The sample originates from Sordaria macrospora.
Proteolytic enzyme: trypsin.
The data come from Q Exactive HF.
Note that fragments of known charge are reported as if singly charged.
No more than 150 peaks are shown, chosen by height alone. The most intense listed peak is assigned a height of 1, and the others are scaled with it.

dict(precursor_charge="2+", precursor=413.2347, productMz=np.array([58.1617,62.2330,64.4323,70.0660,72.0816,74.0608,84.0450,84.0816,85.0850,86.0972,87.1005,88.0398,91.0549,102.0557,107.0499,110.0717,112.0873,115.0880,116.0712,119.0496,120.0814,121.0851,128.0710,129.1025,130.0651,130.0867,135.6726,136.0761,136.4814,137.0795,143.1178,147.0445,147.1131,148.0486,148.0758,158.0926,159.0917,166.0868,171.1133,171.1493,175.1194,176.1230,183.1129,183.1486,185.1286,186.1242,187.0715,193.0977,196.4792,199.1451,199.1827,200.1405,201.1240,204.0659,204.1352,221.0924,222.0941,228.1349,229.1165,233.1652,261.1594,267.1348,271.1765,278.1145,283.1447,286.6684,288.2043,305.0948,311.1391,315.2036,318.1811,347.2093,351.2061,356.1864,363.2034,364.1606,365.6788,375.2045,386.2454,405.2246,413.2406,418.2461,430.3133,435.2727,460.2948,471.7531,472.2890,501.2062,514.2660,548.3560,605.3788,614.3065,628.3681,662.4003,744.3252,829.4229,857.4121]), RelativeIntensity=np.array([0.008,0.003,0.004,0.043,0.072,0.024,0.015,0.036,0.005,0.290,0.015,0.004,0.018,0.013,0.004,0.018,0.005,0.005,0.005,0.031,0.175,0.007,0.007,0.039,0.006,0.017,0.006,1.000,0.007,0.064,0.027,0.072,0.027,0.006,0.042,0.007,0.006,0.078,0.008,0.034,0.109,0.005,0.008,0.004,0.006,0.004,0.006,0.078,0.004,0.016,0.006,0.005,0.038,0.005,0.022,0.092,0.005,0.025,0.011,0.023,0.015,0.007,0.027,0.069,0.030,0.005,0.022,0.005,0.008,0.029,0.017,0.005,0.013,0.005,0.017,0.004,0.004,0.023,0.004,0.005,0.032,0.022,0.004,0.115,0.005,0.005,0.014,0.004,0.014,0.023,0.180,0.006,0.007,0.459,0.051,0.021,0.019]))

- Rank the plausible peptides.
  {"YGGLFIR": "confident, 99%"}

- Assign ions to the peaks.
  86.10 Imm-L/I, 87.10 Imm-L/I isotope, 112.09 Imm-R-NH3, 120.08 Imm-F, 121.09 Imm-F isotope, 136.08 Imm-Y, 137.08 Imm-Y isotope, 143.12 int GL-CO, 158.09 y1-NH3+, 171.11 int GL, 175.12 y1+, 176.12 y1+ isotope, 193.10 a2+, 221.09 b2+, 222.09 b2+ isotope, 228.13 int GGL, 233.17 int LF-CO, 261.16 int LF, 271.18 y2-NH3+, 278.11 b3+, 288.20 y2+, 318.18 int GLF, 375.20 int GGLF, 418.25 y3-NH3+, 435.27 y3+, 548.36 y4+, 605.38 y5+, 662.40 y6+